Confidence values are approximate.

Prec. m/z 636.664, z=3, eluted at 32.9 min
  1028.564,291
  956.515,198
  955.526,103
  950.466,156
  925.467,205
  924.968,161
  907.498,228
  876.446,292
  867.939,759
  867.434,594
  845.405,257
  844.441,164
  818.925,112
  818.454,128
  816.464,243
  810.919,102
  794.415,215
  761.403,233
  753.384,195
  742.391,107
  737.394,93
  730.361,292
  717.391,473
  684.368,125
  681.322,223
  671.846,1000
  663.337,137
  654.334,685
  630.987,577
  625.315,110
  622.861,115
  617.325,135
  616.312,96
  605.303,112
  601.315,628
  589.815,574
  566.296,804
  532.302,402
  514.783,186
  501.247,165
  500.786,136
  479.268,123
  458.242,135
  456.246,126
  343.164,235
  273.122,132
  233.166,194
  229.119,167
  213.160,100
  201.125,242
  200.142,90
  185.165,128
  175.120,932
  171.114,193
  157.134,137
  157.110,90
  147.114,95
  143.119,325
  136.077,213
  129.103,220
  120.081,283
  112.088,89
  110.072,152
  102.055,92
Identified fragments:
b11^2 671.846
y1 175.120
y4 566.296
b14^2 iso1 867.939
y10^2 654.334
b5 601.315
b14^2 867.434
p-NH3^3 630.987
y9^2 589.815
y8^2 532.302
y14^2 876.446
b6 730.361
int LD-CO 201.125
y7 907.498
y5 681.322
y6 794.415
immonium Y 136.077
b12^2 753.384
int LD 229.119
b8^2 501.247
b11-NH3^2 663.337
y2-NH3 273.122
immonium E 102.055
y1-H2O 157.110
immonium R-NH3 112.088
ID: RVMVDEDRLLDYLDR, 0.99
Elemental formula: C81H134N24O27S | Share of listed intensity explained: 60% | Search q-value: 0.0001 | Protein: ATPase (SAMN02745219_02880, A0A1M6KGH9) | Residues the ladder does not order: V2-D5, L13-D14

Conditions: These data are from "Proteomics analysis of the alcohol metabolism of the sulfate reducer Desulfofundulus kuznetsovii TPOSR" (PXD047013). The sample was sourced from Desulfofundulus sp. TPOSR. Sample details: strain: TPOSR (DSM 110707); genome: GCF_011393055.1; material: cells; treatment: lactate (20 mM) as electron donor; time: mid-exponential phase. Digestion of the proteins employed trypsin. Acquisition details: instrument Orbitrap Exploris 480, fragmentation HCD.